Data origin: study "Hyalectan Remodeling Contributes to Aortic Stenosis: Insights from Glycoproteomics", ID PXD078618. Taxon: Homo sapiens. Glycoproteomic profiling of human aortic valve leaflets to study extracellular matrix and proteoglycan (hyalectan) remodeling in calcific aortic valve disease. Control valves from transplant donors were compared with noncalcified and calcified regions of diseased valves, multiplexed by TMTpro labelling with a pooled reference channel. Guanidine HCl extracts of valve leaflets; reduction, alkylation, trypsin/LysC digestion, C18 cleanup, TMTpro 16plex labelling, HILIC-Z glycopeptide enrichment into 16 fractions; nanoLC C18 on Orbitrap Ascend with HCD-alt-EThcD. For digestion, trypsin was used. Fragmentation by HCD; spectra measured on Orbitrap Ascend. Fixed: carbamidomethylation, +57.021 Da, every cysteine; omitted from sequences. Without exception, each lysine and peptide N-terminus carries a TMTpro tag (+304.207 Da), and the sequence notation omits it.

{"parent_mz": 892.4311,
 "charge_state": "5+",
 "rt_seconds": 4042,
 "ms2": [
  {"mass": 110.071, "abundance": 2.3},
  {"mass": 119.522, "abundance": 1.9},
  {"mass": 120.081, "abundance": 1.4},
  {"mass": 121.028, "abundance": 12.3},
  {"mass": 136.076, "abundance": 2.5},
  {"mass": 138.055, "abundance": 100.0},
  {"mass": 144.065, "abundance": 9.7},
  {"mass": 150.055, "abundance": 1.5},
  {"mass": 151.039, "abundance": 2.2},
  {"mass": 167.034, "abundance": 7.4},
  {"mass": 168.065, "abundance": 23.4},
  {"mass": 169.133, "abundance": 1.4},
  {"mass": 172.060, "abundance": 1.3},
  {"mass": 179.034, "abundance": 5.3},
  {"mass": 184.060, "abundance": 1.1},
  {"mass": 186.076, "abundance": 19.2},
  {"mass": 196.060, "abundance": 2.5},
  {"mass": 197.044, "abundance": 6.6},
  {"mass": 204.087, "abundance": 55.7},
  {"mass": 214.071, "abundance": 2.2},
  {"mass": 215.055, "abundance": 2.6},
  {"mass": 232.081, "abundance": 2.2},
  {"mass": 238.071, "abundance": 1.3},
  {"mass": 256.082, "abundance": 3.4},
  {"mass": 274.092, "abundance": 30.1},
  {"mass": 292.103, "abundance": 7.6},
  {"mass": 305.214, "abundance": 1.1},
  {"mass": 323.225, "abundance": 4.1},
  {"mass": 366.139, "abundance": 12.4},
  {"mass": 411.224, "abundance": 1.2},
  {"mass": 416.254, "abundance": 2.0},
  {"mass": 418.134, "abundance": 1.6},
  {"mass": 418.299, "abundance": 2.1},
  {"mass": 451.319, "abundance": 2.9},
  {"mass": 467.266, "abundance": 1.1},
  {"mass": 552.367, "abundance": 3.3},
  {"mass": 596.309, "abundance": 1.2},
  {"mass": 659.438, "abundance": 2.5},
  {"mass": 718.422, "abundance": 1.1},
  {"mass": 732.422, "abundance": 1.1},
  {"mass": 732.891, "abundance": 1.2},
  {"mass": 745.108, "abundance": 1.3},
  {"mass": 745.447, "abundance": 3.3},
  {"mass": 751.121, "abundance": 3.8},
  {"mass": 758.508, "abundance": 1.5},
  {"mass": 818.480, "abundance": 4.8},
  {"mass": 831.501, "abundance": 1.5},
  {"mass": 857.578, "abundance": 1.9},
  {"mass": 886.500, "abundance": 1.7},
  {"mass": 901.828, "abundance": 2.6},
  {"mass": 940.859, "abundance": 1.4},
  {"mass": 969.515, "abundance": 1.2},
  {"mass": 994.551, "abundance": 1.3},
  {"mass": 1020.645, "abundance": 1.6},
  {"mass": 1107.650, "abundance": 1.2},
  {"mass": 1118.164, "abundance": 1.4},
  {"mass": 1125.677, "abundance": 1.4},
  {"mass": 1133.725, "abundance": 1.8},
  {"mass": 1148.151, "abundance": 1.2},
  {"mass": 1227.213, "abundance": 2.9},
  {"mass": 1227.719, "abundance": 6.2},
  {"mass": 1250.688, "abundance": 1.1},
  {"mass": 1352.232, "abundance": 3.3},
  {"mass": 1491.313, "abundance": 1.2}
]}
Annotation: 451.319 y_1, 552.367 y_2, 418.299 b_1, 659.438 b_3, 758.508 b_4, 857.578 b_5, 1020.645 b_6, 1133.725 b_7, 138.055 oxonium HexNAc fragment, 144.065 oxonium HexNAc fragment, 168.065 oxonium HexNAc-2H2O, 186.076 oxonium HexNAc-H2O, 204.087 oxonium HexNAc, 274.092 oxonium NeuAc-H2O, 292.103 oxonium NeuAc, 366.139 oxonium HexHexNAc, 818.480 Y1+++, 1125.677 Y0++, 1227.213 Y1++, 110.071 imm. H, 136.076 imm. Y, 305.214 tag ion, 1227.719 Y1++ isotope
Peptide: LLQVVYLHSNNITK plus an N-glycan near 2206 Da; its composition is open, taking the precursor as the M+2 isotope peak (fairly high, 90%)